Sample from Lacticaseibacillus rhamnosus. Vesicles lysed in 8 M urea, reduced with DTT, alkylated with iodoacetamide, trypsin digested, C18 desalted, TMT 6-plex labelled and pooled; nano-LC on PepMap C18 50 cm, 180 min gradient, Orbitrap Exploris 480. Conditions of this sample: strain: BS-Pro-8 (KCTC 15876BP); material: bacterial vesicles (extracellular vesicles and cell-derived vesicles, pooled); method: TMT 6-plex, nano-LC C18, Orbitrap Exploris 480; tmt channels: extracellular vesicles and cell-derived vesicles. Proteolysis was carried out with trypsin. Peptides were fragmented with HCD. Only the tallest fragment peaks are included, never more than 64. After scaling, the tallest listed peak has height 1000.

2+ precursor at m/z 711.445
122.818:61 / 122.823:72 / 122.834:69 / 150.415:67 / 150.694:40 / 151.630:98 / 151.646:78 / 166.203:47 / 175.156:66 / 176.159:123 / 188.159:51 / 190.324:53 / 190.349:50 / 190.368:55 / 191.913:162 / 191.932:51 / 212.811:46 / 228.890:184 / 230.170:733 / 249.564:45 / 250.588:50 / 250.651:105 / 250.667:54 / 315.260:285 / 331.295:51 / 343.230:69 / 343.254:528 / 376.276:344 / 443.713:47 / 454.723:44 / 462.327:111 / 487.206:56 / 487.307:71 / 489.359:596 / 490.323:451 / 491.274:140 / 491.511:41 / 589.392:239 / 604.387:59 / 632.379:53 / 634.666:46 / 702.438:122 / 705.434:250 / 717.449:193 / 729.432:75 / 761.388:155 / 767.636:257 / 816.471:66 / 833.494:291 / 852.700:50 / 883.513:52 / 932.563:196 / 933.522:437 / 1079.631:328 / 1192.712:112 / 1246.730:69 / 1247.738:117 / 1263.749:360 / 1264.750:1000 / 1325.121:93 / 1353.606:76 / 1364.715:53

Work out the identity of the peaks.
230.170	whole tag
315.260	a1
343.254	b1
376.276	y1
462.327	a2
489.359	y2
490.323	b2
589.392	b3
604.387	y3
702.438	prec-18^2+
705.434	y4
717.449	b4
816.471	y5-17
833.494	y5
932.563	y6
933.522	b6
1079.631	y7

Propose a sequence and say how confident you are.
(tmt)-LFVQTDLK(tmt) (prob. 99%)

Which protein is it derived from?
23S rRNA (Guanosine(2251)-2'-O)-methyltransferase RlmB (BWR10_11130, A0AAX0K0T2), residues 39 to 46; it is shared, with other genes numbering 1.

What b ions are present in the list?
b1, b2, b3, b4 and b6.